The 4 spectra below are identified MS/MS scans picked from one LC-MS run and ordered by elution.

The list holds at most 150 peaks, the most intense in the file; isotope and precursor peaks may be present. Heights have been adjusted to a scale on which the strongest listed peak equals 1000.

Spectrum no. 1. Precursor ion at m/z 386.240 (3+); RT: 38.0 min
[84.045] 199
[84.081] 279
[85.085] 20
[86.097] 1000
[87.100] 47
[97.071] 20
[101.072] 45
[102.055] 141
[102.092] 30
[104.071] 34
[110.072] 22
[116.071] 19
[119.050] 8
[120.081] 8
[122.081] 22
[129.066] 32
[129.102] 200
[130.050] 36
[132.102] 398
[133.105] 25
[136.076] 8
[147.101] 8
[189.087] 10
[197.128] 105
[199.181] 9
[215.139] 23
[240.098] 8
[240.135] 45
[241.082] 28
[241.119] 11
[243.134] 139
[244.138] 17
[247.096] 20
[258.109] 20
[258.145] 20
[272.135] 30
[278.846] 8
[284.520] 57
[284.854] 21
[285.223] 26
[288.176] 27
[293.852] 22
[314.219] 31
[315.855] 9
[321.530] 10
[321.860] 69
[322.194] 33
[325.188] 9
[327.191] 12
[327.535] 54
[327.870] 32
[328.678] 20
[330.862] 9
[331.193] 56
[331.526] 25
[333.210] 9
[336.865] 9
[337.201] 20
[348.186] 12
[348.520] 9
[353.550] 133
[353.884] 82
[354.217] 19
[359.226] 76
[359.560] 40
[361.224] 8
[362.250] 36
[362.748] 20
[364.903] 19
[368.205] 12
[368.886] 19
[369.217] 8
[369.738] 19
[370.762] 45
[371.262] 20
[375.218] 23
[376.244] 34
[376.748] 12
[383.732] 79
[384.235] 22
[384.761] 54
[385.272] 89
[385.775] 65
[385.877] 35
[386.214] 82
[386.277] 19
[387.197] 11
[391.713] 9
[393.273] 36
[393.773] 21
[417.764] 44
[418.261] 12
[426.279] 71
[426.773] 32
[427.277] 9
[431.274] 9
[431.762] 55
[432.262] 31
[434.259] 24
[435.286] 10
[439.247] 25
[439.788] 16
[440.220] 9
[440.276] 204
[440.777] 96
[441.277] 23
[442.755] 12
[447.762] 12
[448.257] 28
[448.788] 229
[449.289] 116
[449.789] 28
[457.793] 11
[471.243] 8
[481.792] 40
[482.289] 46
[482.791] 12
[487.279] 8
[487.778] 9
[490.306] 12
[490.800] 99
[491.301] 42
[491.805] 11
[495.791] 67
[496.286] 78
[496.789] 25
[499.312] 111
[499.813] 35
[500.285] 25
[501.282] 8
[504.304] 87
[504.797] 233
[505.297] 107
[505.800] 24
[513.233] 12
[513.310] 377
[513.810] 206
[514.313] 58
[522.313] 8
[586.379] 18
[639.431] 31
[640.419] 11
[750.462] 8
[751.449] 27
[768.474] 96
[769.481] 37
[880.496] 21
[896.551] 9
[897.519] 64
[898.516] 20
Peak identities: 132.10 [y1 +L], 258.15 [b2 +KE], 896.55 [b7], 448.79 [b7++], 513.31 [b8++ +E], 243.13 [y2-H2O], 240.14 [b2-H2O], 241.12 [b2-NH3], 376.24 [b6-NH3++], 439.79 [b7-H2O++], 440.28 [b7-NH3++], 504.30 [b8-H2O++], 504.80 [b8-NH3++], 240.10 [internal QE-H2O], 258.11 [internal QE], 84.05 [immonium E-H2O], 84.08 [immonium K-NH3], 86.10 [immonium L/I], 101.07 [immonium Q], 102.06 [immonium E], 85.09 [immonium K-NH3 isotope], 87.10 [immonium L/I isotope], 133.11 [y1 isotope], 244.14 [y2-H2O isotope], 376.75 [b6-NH3++ isotope], 440.78 [b7-NH3++ isotope], 441.28 [b7-NH3++ 2nd isotope], 449.29 [b7++ isotope], 449.79 [b7++ 2nd isotope], 505.30 [b8-NH3++ isotope], 505.80 [b8-NH3++ 2nd isotope], 513.81 [b8++ isotope], 514.31 [b8++ 2nd isotope]
Top candidate: KEKRIIQEL, 85%
Calculated monoisotopic mass: 1155.6976 Da
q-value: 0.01
Protein match: Sacsin (SACS, Q9NZJ4)
Protein's organism: Homo sapiens
Order taken from the database: K1-E2, K3-Q7

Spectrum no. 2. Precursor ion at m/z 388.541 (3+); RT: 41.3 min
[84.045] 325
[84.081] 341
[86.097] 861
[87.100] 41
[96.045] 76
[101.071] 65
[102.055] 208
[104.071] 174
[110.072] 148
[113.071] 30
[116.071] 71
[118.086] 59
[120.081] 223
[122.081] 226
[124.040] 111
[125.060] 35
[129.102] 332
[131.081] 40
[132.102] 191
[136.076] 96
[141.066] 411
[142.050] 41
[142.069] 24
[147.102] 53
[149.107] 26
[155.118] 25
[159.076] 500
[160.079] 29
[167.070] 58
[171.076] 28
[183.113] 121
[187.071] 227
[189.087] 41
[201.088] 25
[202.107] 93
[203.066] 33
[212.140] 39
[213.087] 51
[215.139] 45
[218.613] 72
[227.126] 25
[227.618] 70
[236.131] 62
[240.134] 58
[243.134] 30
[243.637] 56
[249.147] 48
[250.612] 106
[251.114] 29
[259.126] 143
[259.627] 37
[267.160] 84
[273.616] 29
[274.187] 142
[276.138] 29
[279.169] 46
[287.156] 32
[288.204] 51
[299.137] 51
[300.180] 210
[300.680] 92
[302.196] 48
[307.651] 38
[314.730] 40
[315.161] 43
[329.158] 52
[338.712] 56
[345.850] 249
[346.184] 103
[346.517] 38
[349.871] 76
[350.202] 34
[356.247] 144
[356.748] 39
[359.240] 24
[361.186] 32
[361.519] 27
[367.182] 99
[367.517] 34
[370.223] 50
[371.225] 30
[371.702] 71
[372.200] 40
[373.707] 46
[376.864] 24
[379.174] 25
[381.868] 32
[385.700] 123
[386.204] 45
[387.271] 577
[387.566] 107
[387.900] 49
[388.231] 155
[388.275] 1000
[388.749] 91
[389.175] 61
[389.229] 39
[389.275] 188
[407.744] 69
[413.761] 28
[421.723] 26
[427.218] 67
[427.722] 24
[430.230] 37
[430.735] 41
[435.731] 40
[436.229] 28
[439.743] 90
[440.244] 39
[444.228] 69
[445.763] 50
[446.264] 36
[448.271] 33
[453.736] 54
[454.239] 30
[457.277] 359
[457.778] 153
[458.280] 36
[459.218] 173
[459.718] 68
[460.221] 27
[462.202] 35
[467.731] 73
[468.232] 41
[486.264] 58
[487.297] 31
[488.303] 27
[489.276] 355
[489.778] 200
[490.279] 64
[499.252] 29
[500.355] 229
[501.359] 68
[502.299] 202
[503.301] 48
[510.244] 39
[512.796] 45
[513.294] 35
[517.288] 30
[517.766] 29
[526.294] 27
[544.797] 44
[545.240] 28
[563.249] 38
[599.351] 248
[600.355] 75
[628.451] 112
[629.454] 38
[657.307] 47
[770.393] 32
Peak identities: 118.09 [y1 +V], 274.19 [y2 +R], 500.36 [y4 +II], 628.45 [y5 +K], 314.73 [y5++], 445.76 [y7++ +DM(ox)], 489.28 [y8++ +S], 187.07 [b2 +GE], 413.76 [y7-CH4SO++], 457.28 [y8-CH4SO++], 544.80 [y9-H2O++], 159.08 [a2], 84.05 [immonium E-H2O], 84.08 [immonium K-NH3], 86.10 [immonium L/I], 102.06 [immonium E], 87.10 [immonium L/I isotope], 160.08 [a2 isotope], 446.26 [y7++ isotope], 457.78 [y8-CH4SO++ isotope], 458.28 [y8-CH4SO++ 2nd isotope], 489.78 [y8++ isotope], 490.28 [y8++ 2nd isotope], 501.36 [y4 isotope], 629.45 [y5 isotope]
Top candidate: GESDM(ox)KIIRV, 98%
Calculated monoisotopic mass: 1162.6016 Da
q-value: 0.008
Protein match: Very long chain fatty acid elongase 5 (ELOVL5, Q9NYP7)
Protein's organism: Homo sapiens
Order taken from the database: G1-E2, D4-M5
Probable co-eluting peptide: KEM(ox)GTPDVRI, 3+, precursor 387.87. Ions: 132.10 [y1], 288.20 [y2], 387.27 [y3], 462.20 [b4], 502.30 [y4], 563.25 [b5], 599.35 [y5]

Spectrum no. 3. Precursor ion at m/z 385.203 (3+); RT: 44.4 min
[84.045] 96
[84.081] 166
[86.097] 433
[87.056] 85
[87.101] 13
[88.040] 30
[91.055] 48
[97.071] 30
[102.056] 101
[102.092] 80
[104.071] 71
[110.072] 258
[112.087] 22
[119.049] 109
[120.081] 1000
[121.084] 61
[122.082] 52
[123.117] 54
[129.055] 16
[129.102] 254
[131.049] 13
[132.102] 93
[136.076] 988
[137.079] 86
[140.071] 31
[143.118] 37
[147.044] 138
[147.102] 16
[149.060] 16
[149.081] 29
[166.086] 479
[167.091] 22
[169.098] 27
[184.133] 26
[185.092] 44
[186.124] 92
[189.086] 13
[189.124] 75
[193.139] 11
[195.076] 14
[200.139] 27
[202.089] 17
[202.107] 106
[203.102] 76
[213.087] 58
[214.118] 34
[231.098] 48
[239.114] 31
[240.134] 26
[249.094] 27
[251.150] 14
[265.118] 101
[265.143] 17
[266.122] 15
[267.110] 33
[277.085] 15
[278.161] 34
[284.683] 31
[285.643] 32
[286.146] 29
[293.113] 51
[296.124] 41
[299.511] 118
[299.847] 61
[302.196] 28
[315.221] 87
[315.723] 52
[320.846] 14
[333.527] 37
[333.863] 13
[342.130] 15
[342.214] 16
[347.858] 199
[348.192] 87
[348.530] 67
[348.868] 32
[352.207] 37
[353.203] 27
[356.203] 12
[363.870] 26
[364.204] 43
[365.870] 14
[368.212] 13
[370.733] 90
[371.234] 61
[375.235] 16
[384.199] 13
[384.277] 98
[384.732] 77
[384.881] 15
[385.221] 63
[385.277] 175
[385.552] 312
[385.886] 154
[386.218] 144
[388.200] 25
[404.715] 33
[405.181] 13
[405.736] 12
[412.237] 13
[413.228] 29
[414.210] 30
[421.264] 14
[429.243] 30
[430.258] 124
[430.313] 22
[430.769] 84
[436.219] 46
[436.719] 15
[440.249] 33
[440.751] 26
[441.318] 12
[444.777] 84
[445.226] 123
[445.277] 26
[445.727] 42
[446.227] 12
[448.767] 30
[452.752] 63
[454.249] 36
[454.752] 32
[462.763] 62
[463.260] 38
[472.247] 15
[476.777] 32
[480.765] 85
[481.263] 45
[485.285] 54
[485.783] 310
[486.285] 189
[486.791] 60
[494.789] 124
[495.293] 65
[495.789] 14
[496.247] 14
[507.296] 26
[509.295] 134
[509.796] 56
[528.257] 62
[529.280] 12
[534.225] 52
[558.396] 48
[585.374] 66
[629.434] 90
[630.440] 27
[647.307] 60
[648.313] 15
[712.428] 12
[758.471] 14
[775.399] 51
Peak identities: 166.09 [y1 +F], 507.30 [y4 +KNV], 277.09 [b2 +M(ox)E], 405.18 [b3 +K], 534.23 [b4 +E], 647.31 [b5 +I], 775.40 [b6 +K], 388.20 [b6++], 445.23 [b7++ +N], 430.26 [y7-H2O++], 213.09 [b2-CH4SO], 436.22 [b7-H2O++], 249.09 [a2], 363.87 [prec-CH4SO+++], 342.21 [internal KNV], 84.05 [immonium E-H2O], 84.08 [immonium K-NH3], 86.10 [immonium L/I], 87.06 [immonium N], 102.06 [immonium E], 120.08 [immonium F], 87.10 [immonium L/I isotope], 121.08 [immonium F isotope], 167.09 [y1 isotope], 436.72 [b7-H2O++ isotope], 445.73 [b7++ isotope], 446.23 [b7++ 2nd isotope], 648.31 [b5 isotope]
Top candidate: M(ox)EKEIKNVF, 99%
Calculated monoisotopic mass: 1152.5849 Da
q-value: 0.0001
Protein match: Sentrin-specific protease 1 (SENP1, Q9P0U3)
Protein's organism: Homo sapiens
Order taken from the database: M1-E2

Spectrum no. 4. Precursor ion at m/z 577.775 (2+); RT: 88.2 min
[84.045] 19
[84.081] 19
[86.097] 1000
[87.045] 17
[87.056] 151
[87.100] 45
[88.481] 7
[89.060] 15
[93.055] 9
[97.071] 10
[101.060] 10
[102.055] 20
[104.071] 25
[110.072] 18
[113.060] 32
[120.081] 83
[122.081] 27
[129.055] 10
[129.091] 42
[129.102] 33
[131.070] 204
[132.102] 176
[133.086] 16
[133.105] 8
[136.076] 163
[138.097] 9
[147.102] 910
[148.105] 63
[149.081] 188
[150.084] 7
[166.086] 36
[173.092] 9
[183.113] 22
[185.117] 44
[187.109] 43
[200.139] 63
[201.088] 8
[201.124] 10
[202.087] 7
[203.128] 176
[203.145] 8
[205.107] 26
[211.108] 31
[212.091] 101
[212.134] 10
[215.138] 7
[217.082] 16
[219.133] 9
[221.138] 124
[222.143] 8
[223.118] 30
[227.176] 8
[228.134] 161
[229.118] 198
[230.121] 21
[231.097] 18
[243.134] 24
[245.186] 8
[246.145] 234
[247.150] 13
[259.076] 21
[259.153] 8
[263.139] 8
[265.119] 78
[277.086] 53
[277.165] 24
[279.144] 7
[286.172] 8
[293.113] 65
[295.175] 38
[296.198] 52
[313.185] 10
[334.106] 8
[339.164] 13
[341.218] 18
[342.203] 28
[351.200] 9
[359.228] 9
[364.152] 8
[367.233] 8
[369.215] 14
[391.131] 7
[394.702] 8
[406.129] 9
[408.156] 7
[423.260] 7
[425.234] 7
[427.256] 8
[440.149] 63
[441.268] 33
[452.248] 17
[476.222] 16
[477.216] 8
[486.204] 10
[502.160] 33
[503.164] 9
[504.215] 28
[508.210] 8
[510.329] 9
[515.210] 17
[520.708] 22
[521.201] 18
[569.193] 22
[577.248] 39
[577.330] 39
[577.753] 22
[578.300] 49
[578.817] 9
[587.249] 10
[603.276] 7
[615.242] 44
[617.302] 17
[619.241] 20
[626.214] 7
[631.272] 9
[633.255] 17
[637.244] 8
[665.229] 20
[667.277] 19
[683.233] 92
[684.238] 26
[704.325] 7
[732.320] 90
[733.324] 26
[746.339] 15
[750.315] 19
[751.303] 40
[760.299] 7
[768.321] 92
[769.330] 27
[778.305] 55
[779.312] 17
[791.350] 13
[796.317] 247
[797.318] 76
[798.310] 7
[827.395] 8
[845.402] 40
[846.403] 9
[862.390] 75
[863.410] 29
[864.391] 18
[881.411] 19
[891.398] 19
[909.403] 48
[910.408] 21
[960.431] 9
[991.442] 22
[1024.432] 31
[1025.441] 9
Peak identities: 132.10 [y1 +L], 246.15 [y2 +N], 359.23 [y3 +L], 293.11 [b2 +YE], 440.15 [b3 +M(ox)], 569.19 [b4 +E], 626.21 [b5 +G], 683.23 [b6 +G], 796.32 [b7 +L], 909.40 [b8 +L], 228.13 [y2-H2O], 229.12 [y2-NH3], 341.22 [y3-H2O], 342.20 [y3-NH3], 845.40 [y8-NH3], 619.24 [b6-CH4SO], 665.23 [b6-H2O], 732.32 [b7-CH4SO], 778.31 [b7-H2O], 891.40 [b8-H2O], 265.12 [a2], 768.32 [a7], 881.41 [a8], 227.18 [internal LL], 259.08 [internal EM(ox)-H2O], 277.09 [internal EM(ox)], 334.11 [internal M(ox)EG], 391.13 [internal M(ox)EGG], 406.13 [internal EM(ox)E], 84.05 [immonium E-H2O], 86.10 [immonium L/I], 87.06 [immonium N], 102.06 [immonium E], 136.08 [immonium Y], 87.10 [immonium L/I isotope], 133.11 [y1 isotope], 230.12 [y2-NH3 isotope], 247.15 [y2 isotope], 684.24 [b6 isotope], 733.32 [b7-CH4SO isotope], 769.33 [a7 isotope], 779.31 [b7-H2O isotope], 797.32 [b7 isotope], 846.40 [y8-NH3 isotope], 910.41 [b8 isotope]
Top candidate: YEM(ox)EGGLLNL, 99%
Calculated monoisotopic mass: 1153.5325 Da
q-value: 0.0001
Protein match: Coiled-coil domain-containing protein 28B (CCDC28B, Q9BUN5)
Protein's organism: Homo sapiens
Order taken from the database: Y1-E2

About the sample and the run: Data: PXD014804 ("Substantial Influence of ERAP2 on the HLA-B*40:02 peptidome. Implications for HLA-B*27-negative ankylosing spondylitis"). Organism(s): Homo sapiens. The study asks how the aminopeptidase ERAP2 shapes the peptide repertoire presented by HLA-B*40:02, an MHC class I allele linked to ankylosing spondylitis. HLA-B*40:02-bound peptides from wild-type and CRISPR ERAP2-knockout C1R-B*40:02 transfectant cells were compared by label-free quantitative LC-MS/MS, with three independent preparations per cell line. Conditions of this sample: strain: HMy2.C1R transfected with HLA-B*40:02; material: B lymphoblastoid cells; extract: HLA class I-bound peptides (W6/32 immunoaffinity, acid elution). The analysis was done without digesting the sample with a protease. Peptides were fragmented with HCD and the spectra were recorded on Q Exactive.